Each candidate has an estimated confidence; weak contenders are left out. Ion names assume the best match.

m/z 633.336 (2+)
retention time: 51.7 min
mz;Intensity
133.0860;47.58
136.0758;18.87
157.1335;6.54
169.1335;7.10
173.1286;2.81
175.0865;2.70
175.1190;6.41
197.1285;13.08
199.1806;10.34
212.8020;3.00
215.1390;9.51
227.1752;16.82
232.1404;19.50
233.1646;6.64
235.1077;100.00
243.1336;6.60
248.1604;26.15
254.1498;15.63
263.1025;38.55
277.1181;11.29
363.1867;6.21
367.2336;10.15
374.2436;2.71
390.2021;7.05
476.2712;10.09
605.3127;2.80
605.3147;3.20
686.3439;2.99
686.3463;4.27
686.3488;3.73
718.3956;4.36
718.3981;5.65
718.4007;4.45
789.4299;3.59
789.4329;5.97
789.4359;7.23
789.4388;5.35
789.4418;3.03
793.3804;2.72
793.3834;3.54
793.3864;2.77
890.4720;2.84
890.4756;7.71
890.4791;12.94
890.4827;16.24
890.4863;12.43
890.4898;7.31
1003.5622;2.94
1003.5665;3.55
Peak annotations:
mz,ion
248.1604,y2
363.1867,y3
476.2712,y4
605.3147,y5
718.3981,y6
789.4359,y7
890.4827,y8
1003.5665,y9
263.1025,b2
235.1077,a2
197.1285,internal IT-H2O
215.1390,internal IT
243.1336,internal LQ(deam)
ID: DFITALQ(deam)LDTK [99%]
Modifications: deamidation on Q7 | Formula: C57H92N12O20 | Monoisotopic mass: 1264.6551 Da | Share of listed intensity explained: 46% | Bond coverage: 8 of 10 | Measured neutral mass: 1264.657 Da | Order not fixed by the main ion series: D1-F2, T10-K11

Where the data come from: Protein cleavage by trypsin. The spectra were recorded on Q Exactive HF.